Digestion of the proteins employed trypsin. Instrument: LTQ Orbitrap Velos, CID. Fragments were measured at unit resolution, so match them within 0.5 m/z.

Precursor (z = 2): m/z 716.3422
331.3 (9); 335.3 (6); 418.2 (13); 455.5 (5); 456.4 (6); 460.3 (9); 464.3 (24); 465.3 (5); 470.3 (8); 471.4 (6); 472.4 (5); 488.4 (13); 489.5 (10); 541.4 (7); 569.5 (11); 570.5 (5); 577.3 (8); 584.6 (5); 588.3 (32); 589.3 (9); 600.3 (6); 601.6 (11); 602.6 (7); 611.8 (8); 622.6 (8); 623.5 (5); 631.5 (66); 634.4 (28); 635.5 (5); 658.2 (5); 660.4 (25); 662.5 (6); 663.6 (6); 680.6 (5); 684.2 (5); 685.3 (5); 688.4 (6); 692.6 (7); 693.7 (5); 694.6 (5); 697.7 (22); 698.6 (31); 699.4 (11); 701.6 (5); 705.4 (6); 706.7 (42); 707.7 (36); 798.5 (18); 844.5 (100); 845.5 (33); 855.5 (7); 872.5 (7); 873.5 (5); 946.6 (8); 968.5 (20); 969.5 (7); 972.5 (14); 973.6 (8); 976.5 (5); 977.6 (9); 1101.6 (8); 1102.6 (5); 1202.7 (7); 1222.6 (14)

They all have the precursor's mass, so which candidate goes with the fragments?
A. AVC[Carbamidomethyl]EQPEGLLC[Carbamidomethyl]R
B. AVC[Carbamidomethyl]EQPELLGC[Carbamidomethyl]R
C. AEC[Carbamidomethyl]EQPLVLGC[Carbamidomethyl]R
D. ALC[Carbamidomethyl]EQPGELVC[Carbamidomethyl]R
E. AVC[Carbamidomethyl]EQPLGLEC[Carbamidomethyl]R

Chosen: E (AVC[Carbamidomethyl]EQPLGLEC[Carbamidomethyl]R). Counting the matched b and y ions gives 10 for A, 10 for B, 3 for C, 4 for D and 16 for E.

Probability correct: 0.99
Peak labels: 331.3 [b3]; 335.3 [y2]; 460.3 [b4]; 464.3 [y3]; 465.3 [y3+i]; 577.3 [y4]; 588.3 [b5]; 589.3 [b5+i]; 631.5 [y10^2]; 634.4 [y5]; 635.5 [y5+i]; 798.5 [b7]; 844.5 [y7]; 845.5 [y7+i]; 855.5 [b8]; 968.5 [b9]; 969.5 [b9+i]; 972.5 [y8]; 973.6 [y8+i]; 1101.6 [y9]; 1102.6 [y9+i]